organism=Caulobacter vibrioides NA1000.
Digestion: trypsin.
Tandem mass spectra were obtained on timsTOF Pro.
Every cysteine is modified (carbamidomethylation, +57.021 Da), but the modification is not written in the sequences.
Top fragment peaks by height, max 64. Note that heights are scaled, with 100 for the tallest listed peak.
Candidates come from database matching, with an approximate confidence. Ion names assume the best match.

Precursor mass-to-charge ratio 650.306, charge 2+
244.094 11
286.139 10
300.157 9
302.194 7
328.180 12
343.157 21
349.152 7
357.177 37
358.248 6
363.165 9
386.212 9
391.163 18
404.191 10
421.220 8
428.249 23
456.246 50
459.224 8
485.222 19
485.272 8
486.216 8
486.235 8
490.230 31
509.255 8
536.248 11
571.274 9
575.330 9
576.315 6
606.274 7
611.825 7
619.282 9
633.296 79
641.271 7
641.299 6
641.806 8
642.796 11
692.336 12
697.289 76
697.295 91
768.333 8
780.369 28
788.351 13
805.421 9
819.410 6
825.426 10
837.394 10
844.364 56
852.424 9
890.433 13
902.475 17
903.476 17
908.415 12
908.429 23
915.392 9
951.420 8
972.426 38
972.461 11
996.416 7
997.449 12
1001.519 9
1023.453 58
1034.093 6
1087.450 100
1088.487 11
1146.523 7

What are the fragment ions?
244.094 is internal-DGA | 286.139 is internal-IDG | 328.180 is b3 | 349.152 is y5++ | 357.177 is internal-IDGA | 391.163 is internal-DGAF | 421.220 is y3-CH4SO | 428.249 is a5 | 456.246 is b5 | 485.222 is y3 | 536.248 is y4-CH4SO | 633.296 is y5-CH4SO | 641.299 is precursor-H2O++ | 641.806 is precursor-H2O++ iso1 | 697.295 is y5 | 780.369 is y6-CH4SO | 844.364 is y6 | 908.429 is y8-CH4SO | 915.392 is y7 | 972.426 is y8 | 1023.453 is y9-CH4SO | 1087.450 is y9

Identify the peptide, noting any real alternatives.
VIDGAFPDYM(ox)R (99%)

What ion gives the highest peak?
That peak, m/z 1087.450, is y9: the last 9 residues (DGAFPDYMR), charge 1+.

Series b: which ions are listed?
b3 and b5.

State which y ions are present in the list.
y3, y5, y6, y7, y8 and y9.